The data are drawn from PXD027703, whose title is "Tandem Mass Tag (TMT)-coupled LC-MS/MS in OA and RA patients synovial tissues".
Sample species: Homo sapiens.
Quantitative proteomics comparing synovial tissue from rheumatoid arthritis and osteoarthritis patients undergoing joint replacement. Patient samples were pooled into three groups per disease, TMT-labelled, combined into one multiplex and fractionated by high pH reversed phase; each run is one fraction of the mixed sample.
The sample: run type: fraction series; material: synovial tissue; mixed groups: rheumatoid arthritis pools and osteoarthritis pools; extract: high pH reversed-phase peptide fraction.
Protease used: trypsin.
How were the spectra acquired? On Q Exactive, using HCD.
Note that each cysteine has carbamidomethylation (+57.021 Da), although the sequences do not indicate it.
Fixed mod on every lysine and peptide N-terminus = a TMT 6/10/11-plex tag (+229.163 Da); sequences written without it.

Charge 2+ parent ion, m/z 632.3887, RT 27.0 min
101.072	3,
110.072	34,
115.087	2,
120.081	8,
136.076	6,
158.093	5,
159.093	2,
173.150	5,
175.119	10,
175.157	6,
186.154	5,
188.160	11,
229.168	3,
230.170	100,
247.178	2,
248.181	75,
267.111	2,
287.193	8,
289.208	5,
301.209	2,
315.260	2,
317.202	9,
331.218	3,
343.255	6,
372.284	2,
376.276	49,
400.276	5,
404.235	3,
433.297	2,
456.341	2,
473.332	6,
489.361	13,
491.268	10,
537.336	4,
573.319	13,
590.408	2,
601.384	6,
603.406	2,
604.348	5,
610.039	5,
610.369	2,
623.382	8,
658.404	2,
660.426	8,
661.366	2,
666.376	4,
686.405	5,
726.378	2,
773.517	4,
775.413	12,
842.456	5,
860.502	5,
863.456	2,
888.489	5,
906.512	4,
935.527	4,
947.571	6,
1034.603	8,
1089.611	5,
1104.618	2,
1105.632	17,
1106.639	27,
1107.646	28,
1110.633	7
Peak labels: 230.170 (whole tag); 289.208 (a1); 317.202 (b1); 376.276 (y1); 404.235 (b2); 489.361 (y2); 491.268 (b3); 603.406 (y3); 604.348 (b4); 623.382 (parent-H2O^2); 660.426 (y4); 661.366 (b5); 773.517 (y5); 775.413 (b6); 860.502 (a7); 888.489 (b7); 947.571 (y7)
Likeliest peptide: SSSLGNLK
Estimated confidence: 0.99
Other candidates: none
PTMs: only the fixed ones | Precursor mass error: +2.3 ppm | Bond coverage: 7 of 7 | From protein: Liprin-beta-1 (PPFIBP1, Q86W92) | Protein's organism: Homo sapiens | Observed mass: 1262.763 Da | Order not shown by the fragments: none